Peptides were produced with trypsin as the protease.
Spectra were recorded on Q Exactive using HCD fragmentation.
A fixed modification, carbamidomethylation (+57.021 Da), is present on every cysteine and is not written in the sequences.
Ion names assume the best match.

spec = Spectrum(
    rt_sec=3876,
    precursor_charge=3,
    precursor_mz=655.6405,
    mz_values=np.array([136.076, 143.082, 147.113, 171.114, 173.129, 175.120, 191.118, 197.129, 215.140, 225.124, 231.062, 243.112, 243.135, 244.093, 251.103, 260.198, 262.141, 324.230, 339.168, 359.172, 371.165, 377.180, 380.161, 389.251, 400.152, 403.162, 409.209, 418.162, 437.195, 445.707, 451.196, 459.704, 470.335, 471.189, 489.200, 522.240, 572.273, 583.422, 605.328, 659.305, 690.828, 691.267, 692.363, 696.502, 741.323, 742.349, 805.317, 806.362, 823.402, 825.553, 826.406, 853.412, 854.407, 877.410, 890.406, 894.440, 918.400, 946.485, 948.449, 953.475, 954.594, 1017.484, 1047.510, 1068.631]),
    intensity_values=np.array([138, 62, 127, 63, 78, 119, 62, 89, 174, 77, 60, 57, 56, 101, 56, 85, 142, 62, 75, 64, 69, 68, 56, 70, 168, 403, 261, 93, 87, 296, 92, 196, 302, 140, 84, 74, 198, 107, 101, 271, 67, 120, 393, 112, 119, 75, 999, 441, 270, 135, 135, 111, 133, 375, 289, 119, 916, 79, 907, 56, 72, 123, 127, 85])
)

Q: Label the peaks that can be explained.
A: 147.113 = y1 +K; 262.141 = y2 +D; 409.209 = y3 +F; 572.273 = y4 +Y; 659.305 = y5 +S; 877.410 = y7 +AF; 948.449 = y8 +A; 1047.510 = y9 +V; 691.267 = b5; 805.317 = b6 +N; 403.162 = b6^2+; 918.400 = b7 +L; 459.704 = b7^2+; 741.323 = b6-CH4SO; 854.407 = b7-CH4SO; 953.475 = b8-CH4SO; 890.406 = a7; 143.082 = internal AA; 171.114 = internal VA; 244.093 = internal EN; 251.103 = internal SY; 377.180 = internal AAFS; 136.076 = Imm-Y

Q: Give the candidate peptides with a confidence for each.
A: M(+15.99)EREENLVAAFSYFDK
Chance of being right: 0.99
Looks chimeric with: ELNEELLPILK [z=2] - 243.135 = b2; 260.198 = y2; 470.335 = y4; 583.422 = y5; 696.502 = y6; 954.594 = y8; 1068.631 = y9